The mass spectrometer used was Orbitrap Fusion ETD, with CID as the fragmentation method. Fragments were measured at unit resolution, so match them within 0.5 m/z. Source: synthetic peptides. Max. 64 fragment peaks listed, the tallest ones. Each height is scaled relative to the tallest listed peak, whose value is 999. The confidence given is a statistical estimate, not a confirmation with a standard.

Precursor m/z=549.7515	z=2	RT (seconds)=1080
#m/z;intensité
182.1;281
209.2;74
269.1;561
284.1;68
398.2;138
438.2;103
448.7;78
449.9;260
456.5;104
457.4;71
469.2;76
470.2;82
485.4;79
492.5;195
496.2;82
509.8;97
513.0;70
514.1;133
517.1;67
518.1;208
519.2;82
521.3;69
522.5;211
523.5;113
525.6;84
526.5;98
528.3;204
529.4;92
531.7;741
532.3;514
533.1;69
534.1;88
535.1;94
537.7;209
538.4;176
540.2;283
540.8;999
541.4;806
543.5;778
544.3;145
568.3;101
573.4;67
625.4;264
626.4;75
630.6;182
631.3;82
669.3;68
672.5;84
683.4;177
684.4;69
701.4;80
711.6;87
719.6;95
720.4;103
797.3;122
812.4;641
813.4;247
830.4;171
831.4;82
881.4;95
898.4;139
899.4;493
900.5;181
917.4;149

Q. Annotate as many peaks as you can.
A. 182.1 = y1 +Y | 269.1 = y2 +S | 398.2 = y3 +E | 797.3 = y7 | 898.4 = y8 +T | 449.9 = y8++ | 485.4 = y9++ +A | 701.4 = b7 | 830.4 = b8 +E | 917.4 = b9 +S | 881.4 = y8-NH3 | 284.1 = b3-H2O | 469.2 = b5-H2O | 470.2 = b5-NH3 | 683.4 = b7-H2O | 812.4 = b8-H2O | 899.4 = b9-H2O | 540.8 = prec-H2O++ | 831.4 = b8 isotope | 900.5 = b9-H2O isotope

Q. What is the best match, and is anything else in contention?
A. EATGKDVESY
Probability: 0.98